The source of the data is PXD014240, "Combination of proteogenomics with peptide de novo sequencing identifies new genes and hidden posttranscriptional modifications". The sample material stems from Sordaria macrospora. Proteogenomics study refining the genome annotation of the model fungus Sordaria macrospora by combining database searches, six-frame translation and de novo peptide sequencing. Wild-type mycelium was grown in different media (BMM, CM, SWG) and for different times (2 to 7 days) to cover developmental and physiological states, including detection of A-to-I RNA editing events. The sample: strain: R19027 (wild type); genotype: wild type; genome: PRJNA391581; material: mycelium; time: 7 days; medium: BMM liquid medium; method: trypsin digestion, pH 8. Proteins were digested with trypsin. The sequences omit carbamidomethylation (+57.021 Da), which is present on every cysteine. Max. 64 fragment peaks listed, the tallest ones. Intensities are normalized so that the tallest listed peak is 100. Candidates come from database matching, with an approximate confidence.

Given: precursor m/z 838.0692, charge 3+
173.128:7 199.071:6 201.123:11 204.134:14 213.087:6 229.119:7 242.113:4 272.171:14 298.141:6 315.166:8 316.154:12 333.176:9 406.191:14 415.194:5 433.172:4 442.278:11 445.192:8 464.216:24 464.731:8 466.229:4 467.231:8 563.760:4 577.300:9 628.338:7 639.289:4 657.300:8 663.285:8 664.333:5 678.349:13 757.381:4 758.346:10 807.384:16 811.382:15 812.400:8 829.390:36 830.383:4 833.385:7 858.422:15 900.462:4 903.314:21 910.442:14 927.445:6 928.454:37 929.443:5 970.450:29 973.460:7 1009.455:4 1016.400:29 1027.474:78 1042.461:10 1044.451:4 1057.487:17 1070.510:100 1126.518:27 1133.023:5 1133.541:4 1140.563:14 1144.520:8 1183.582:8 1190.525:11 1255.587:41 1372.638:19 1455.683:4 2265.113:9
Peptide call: TPVGACATAVESIDIGYETIMEGK
P(correct): 95%
PTMs: only the fixed ones
Molecular formula: C107H174N26O39S2
Intensity explained: 69%
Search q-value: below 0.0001
Source protein: Fatty acid synthase subunit alpha (SMACR_00841, A0A8S8ZM27)
Species: Sordaria macrospora
Peak identities: [(204.13, "y2"), (333.18, "y3"), (464.22, "y4"), (577.30, "y5"), (678.35, "y6"), (807.38, "y7"), (970.45, "y8"), (1027.47, "y9"), (1140.56, "y10"), (1255.59, "y11"), (1455.68, "y13"), (657.30, "b7"), (758.35, "b8"), (829.39, "b9"), (928.45, "b10"), (1057.49, "b11"), (1144.52, "b12"), (1372.64, "b14"), (315.17, "y3-H2O"), (316.15, "y3-NH3"), (1009.46, "y9-H2O"), (1070.51, "y20-H2O++"), (639.29, "b7-H2O"), (811.38, "b9-H2O"), (910.44, "b10-H2O"), (1126.52, "b12-H2O"), (900.46, "a10"), (173.13, "internal SI-CO"), (201.12, "internal SI"), (229.12, "internal VE"), (445.19, "internal ESID")]